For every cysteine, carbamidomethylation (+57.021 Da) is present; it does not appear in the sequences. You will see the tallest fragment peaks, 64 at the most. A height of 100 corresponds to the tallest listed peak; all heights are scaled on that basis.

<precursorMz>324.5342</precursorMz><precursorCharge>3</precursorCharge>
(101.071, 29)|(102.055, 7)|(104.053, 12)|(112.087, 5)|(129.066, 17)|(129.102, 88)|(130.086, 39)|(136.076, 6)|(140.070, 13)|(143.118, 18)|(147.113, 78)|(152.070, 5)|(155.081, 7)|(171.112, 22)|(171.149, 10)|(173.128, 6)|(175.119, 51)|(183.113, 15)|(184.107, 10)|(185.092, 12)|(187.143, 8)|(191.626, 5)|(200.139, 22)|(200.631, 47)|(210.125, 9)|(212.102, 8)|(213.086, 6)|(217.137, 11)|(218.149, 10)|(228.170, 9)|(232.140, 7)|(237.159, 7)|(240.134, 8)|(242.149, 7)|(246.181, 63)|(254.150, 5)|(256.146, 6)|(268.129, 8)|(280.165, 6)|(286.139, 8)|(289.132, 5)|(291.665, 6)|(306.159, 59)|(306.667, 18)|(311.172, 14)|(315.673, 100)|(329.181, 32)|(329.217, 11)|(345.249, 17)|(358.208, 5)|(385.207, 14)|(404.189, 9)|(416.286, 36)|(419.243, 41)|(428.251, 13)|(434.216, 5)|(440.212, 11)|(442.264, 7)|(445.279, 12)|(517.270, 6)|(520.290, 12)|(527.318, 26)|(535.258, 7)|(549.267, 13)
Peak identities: 147.113 y1, 246.181 y2, 345.249 y3, 173.128 y3++, 416.286 y4, 200.139 b2, 329.181 b3, 428.251 b4, 129.102 y1-H2O, 130.086 y1-NH3, 228.170 y2-H2O, 527.318 y5-NH3, 442.264 y8-NH3++, 183.113 b2-NH3, 311.172 b3-H2O, 101.071 immonium Q, 102.055 immonium E
Peptide: AKEVQAVVK [almost certain, 99%]
Modifications: none
Molecular formula: C43H78N12O13
Share of listed intensity explained: 42%
Bonds covered: 7 of 8
Species: Marchantia polymorpha
Measured neutral mass: 970.581 Da

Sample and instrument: Source species: Marchantia polymorpha. The sample: run type: fraction series; material: thallus with rhizoids; pooled conditions: Tak-1, Tak-2, Mpfer-1, Mpmri-1; extract: strong cation exchange fractionation; fraction: SCX fraction 7. The digesting enzyme was trypsin. Acquired on Q Exactive Plus with HCD.